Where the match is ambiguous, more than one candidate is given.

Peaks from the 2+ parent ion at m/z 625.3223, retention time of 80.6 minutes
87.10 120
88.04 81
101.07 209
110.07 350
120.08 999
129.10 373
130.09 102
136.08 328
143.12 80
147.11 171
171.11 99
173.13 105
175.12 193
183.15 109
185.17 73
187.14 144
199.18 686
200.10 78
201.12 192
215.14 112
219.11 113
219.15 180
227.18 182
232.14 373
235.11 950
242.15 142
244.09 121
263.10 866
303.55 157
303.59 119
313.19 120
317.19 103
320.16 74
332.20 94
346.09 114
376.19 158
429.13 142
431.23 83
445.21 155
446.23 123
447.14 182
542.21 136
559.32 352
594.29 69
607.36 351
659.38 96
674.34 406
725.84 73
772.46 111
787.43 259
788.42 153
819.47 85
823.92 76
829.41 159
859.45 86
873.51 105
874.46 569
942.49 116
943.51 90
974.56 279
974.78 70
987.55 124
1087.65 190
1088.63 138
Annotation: 175.12: y1; 232.14: y2; 446.23: y4; 559.32: y5; 674.34: y6; 787.43: y7; 874.46: y8; 987.55: y9; 263.10: b2; 376.19: b3; 445.21: b4-18; 88.04: a1; 235.11: a2; 173.13: internal LS-28; 201.12: internal LS; 120.08: immonium F
Match: DFLSIDLVDGR
Confidence in the match: high
Competing matches: none in contention
Elemental formula: C55H88N14O19; Precursor mass error: -4.0 ppm; Explained intensity: 45%; Bonds covered: 8 of 10; From protein: Basement membrane-specific heparan sulfate proteoglycan core protein (LAMA1, F1MEG3); Protein positions: 2356-2366; Residues the ladder does not order: D1-F2, V8-D9
Likely also present: ILDDDTIITTLENLKR/3 at m/z 625.01, with 227.18: b2; 659.38: y5; 873.51: y7; 974.56: y8; 1087.65: y9

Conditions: The specimen is from Bos taurus. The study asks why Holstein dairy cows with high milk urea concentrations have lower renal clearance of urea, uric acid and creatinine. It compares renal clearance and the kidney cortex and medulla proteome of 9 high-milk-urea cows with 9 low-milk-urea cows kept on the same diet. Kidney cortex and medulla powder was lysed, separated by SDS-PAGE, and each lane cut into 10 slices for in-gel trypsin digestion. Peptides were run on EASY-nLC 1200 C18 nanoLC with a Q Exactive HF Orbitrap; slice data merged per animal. Sample details: strain: German Holstein; material: kidney cortex and medulla; medium: total mixed ration, 15% crude protein. Digest: trypsin. Spectra were acquired on Q Exactive HF.